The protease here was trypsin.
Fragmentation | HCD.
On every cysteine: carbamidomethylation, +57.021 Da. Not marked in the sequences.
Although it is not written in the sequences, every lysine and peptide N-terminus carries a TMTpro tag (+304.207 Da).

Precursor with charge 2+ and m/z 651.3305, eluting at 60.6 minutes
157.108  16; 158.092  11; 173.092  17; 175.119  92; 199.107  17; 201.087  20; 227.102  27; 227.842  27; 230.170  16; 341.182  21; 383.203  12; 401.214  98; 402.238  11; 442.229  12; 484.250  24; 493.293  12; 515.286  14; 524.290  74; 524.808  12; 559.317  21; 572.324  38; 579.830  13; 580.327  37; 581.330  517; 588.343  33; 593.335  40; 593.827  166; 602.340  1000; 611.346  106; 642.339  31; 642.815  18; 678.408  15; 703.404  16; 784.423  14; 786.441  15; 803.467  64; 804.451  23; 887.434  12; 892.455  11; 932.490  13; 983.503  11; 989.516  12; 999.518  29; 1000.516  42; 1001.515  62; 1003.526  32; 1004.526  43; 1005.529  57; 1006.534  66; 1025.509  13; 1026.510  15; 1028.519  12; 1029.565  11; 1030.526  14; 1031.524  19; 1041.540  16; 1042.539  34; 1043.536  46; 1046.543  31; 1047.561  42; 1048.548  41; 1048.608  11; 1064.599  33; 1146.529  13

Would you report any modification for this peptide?
Yes. The peptide carries the following: phosphorylation on T5.

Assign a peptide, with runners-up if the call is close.
TSART[Phospho]PER
ID confidence: probable, 95%

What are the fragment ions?
175.12: y1 | 401.21: y3 | 493.29: b2 | 157.11: y1-H2O | 158.09: y1-NH3 | 383.20: y3-H2O | 484.25: y4-H3PO4 | 703.40: b4-NH3 | 803.47: b5-H3PO4 | 402.24: b5-H3PO4++ | 442.23: b5-H2O++ | 1029.57: b7-H3PO4 | 515.29: b7-H3PO4++ | 602.34: parent-H3PO4++ | 642.82: parent-NH3++ | 199.11: internal PE-CO | 227.10: internal PE

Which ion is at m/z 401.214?
m/z 401.214 is identified as y3, representing the last 3 residues (PER), charge 1+.

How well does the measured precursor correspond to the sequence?
Calculated m/z 651.3303 implies an error of +0.3 ppm.